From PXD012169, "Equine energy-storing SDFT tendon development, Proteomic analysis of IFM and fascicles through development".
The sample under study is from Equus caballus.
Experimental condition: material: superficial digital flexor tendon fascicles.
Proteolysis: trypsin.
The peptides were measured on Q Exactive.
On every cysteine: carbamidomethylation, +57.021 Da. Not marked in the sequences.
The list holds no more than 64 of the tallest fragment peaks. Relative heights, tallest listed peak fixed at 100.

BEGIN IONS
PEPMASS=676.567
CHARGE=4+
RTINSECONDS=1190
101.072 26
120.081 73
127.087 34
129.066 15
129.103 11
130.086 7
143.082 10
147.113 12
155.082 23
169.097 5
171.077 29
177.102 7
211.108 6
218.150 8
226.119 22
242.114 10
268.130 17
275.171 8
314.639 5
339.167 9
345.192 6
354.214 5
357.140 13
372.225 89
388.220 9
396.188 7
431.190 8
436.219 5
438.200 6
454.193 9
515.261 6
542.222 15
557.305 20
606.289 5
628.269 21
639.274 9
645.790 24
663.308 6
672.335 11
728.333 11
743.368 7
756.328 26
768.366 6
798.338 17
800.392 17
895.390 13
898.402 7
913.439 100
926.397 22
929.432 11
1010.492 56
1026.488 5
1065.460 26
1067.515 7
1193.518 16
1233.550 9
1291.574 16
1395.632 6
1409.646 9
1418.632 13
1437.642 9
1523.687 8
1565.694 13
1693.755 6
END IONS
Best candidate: GAP[Oxidation]GDRGEP[Oxidation]GPP[Oxidation]GPAGFAGPP[Oxidation]GADGQPGAK (70%)
Peak assignments:
y10	913.44
y4	372.23
imm. F	120.08
y11	1010.49
int(GP-CO)	127.09
int(P[Oxidation]G)	171.08
b8	756.33
b24-NH3++	1065.46
a2	101.07
b14++	645.79
int(GP)	155.08
int(QP)	226.12
b10	926.40
int(P[Oxidation]GDRGE)	628.27
y6	557.31
y9	800.39
int(P[Oxidation]GP)	268.13
b13	1193.52
b2	129.07
int(P[Oxidation]GADGQ)	542.22
b16	1418.63
int(AP[Oxidation]GD)	357.14
b17	1565.69
y1	147.11
y1-H2O	129.10
y7	672.34
a8	728.33
b3	242.11
int(P[Oxidation]G-CO)	143.08
int(P[Oxidation]GPA)	339.17
int(PP[Oxidation]GAD)	454.19
y3	275.17
y2	218.15
int(P[Oxidation]GPAG)	396.19
y1-NH3	130.09
a10	898.40
y12	1067.52
y8	743.37
int(PP[Oxidation])	211.11
b19	1693.76
int(P[Oxidation]GPP[Oxidation]G)	438.20
y15-NH3++	663.31
int(PA)	169.10
int(PP[Oxidation]GPA)	436.22
y4-H2O	354.21